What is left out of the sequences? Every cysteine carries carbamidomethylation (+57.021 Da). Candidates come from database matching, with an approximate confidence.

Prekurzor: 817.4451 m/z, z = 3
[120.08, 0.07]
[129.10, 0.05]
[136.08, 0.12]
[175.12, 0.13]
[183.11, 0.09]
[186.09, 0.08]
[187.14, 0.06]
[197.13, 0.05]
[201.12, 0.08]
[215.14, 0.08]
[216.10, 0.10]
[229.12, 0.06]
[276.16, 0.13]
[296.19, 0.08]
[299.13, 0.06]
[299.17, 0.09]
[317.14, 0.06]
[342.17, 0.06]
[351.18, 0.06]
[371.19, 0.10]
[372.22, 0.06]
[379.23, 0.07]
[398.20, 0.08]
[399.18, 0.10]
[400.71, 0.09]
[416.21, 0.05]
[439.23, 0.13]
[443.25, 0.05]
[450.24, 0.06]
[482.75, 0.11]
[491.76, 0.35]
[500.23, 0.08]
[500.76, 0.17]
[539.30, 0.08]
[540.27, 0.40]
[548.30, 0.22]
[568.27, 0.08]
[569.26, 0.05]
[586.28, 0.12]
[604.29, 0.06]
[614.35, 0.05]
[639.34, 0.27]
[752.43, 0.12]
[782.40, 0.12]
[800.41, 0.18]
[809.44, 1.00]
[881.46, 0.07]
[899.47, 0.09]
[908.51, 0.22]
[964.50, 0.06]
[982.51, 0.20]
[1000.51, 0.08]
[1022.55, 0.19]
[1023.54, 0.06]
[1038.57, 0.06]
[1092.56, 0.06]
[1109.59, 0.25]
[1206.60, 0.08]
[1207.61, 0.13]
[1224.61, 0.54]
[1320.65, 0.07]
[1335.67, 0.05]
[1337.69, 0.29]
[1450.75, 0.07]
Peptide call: QSTVTSPVVTLLDSNVGLVTYTR (99%)
Molecular formula: C107H180N28O37
Calculated mass: 2449.3064 Da
Precursor mass error: +2.9 ppm
Bonds covered: 19 of 22
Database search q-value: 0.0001
Protein: UMP-CMP kinase (AXG93_2265s1060, A0A176WCD6)
Residues: 365-387
Organism: Marchantia polymorpha
Observed mass: 2449.313 Da
Order not fixed by the main ion series: Q1-S2, T5-S6, P7-V8
Fragment ions:
immonium Y 136.08
y1 175.12
internal TV-H2O 183.11
internal TL-CO 187.14
internal PV 197.13
internal TV 201.12
internal TL 215.14
b2 216.10
internal LD 229.12
y2 276.16
internal PVV 296.19
b3-H2O 299.13
b3 317.14
b4-H2O 398.20
b4-NH3 399.18
b4 416.21
y3 439.23
internal TLLD 443.25
b5-NH3 500.23
y4 540.27
b6-H2O 586.28
b6 604.29
y5 639.34
y6 752.43
b8-H2O 782.40
b8 800.41
y7 809.44
b9-H2O 881.46
b9 899.47
y8 908.51
b10-H2O 982.51
b10 1000.51
y9 1022.55
y10-NH3 1092.56
y10 1109.59
y11-H2O 1206.60
y11 1224.61
y12 1337.69

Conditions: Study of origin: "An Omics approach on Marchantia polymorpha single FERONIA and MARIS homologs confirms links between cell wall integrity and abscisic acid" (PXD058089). The sample originates from Marchantia polymorpha. Sample details: run type: fraction series; material: thallus with rhizoids; pooled conditions: Tak-1, Tak-2, Mpfer-1, Mpmri-1; extract: strong cation exchange fractionation; fraction: SCX fraction 6. Enzymatic digestion was performed using trypsin. Fragment spectra were generated by HCD and measured on Q Exactive Plus.